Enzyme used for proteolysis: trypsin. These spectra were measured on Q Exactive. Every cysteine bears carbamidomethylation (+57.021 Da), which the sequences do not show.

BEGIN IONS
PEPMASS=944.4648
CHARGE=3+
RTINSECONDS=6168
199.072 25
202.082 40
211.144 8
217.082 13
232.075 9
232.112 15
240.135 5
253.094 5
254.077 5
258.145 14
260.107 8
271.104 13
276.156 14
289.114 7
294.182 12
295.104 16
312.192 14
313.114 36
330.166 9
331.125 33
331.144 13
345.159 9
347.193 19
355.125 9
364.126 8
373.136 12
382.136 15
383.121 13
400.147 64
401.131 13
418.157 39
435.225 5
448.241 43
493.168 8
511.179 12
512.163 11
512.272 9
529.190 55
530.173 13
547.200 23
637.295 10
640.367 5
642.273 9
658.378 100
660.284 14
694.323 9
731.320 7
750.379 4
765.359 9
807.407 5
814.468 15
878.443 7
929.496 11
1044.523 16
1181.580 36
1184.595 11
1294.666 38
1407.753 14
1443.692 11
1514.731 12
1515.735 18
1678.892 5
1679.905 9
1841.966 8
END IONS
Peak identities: y2 276.156, y3 347.193, y4 448.241, y6 658.378, y8 814.468, y9 929.496, y10 1044.523, y11 1181.580, y12 1294.666, y13 1407.753, y16 1678.892, y17 1841.966, b2 217.082, b3 331.125, b4 418.157, b5 547.200, b6 660.284, b7 731.320, y2-18 258.145, y3-17 330.166, y6-18 640.367, b2-18 199.072, b3-18 313.114, b4-18 400.147, b4-17 401.131, b5-18 529.190, b5-17 530.173, b6-18 642.273, internal-SN 202.082, internal-PI 211.144, internal-AC 232.075, internal-CV-28 232.112, internal-HD 253.094, internal-CV 260.107, internal-SNS-18 271.104, internal-SNS 289.114, internal-PIT-18 294.182, internal-PIT 312.192, internal-ACV 331.144, internal-LAC 345.159, internal-YSAL 435.225, internal-PITAE 512.272, y16 13C 1679.905
Rank 1: [+42.0106]-SSNSELACVYSALILHDDGVPITAEK
Probability: 0.99
Modifications: acetylation on the N-terminus; Formula: C122H195N31O44S; Theoretical neutral mass: 2830.3695 Da; Mass error: +1.1 ppm; Explained intensity: 80%; Bond coverage: 18 of 25; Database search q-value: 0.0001; Observed mass: 2830.373 Da; Order not shown by the fragments: S1-S2, C8-V9, S11-L13, G19-V20, P21-I22, E25-K26